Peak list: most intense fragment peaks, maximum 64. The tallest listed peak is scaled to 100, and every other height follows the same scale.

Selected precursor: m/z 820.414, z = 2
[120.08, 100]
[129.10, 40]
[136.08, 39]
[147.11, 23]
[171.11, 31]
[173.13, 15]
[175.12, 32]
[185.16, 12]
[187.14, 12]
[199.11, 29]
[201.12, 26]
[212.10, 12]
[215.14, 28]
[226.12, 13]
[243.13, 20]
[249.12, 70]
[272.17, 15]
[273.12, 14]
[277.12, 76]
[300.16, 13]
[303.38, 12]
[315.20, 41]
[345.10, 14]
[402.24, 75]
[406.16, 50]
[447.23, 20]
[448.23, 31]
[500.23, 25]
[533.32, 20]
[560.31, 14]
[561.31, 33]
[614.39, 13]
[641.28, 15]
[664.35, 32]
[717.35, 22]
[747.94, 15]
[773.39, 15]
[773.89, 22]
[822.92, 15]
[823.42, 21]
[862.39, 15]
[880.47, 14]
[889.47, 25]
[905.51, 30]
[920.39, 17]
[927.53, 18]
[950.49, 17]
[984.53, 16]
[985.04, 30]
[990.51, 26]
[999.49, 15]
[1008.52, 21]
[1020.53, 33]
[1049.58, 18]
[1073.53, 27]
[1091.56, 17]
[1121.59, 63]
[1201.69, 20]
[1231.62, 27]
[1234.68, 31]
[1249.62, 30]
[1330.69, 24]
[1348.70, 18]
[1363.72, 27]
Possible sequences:
1. FEELTDYQLVSPAK, probability 99%
Calculated mass: 1638.8141 Da
Explained intensity: 47%
Backbone bonds with an ion: 9 of 13
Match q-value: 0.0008
Species: Homo sapiens
Explained peaks:
[120.08, 100] [immonium F]
[129.10, 40] [y1-H2O]
[136.08, 39] [immonium Y]
[147.11, 23] [y1]
[171.11, 31] [?]
[173.13, 15] [?]
[175.12, 32] [?]
[185.16, 12] [?]
[187.14, 12] [LT-CO internal]
[199.11, 29] [?]
[201.12, 26] [y2-NH3]
[212.10, 12] [?]
[215.14, 28] [LT internal]
[226.12, 13] [?]
[243.13, 20] [EL internal]
[249.12, 70] [a2]
[272.17, 15] [?]
[273.12, 14] [?]
[277.12, 76] [b2]
[300.16, 13] [?]
[303.38, 12] [?]
[315.20, 41] [y3]
[345.10, 14] [?]
[402.24, 75] [y4]
[406.16, 50] [b3]
[447.23, 20] [?]
[448.23, 31] [?]
[500.23, 25] [?]
[533.32, 20] [?]
[560.31, 14] [?]
[561.31, 33] [?]
[614.39, 13] [y6]
[641.28, 15] [?]
[664.35, 32] [?]
[717.35, 22] [?]
[747.94, 15] [?]
[773.39, 15] [?]
[773.89, 22] [?]
[822.92, 15] [?]
[823.42, 21] [?]
[862.39, 15] [?]
[880.47, 14] [?]
[889.47, 25] [?]
[905.51, 30] [y8]
[920.39, 17] [?]
[927.53, 18] [?]
[950.49, 17] [?]
[984.53, 16] [?]
[985.04, 30] [?]
[990.51, 26] [?]
[999.49, 15] [?]
[1008.52, 21] [?]
[1020.53, 33] [y9]
[1049.58, 18] [?]
[1073.53, 27] [?]
[1091.56, 17] [?]
[1121.59, 63] [y10]
[1201.69, 20] [?]
[1231.62, 27] [?]
[1234.68, 31] [y11]
[1249.62, 30] [?]
[1330.69, 24] [?]
[1348.70, 18] [?]
[1363.72, 27] [y12]

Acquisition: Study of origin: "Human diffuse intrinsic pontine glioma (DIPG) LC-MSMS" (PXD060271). Source species: Homo sapiens. Whole cell lysates pulled down with anti-Flag affinity gel; eluates run on SDS-PAGE, Coomassie-stained, all bands excised and in-gel digested; LC-MS/MS on Q Exactive HF; proteins searched against human UniProt at 1% FDR. Protease: trypsin. The spectra come from Q Exactive HF, and fragmentation was by HCD.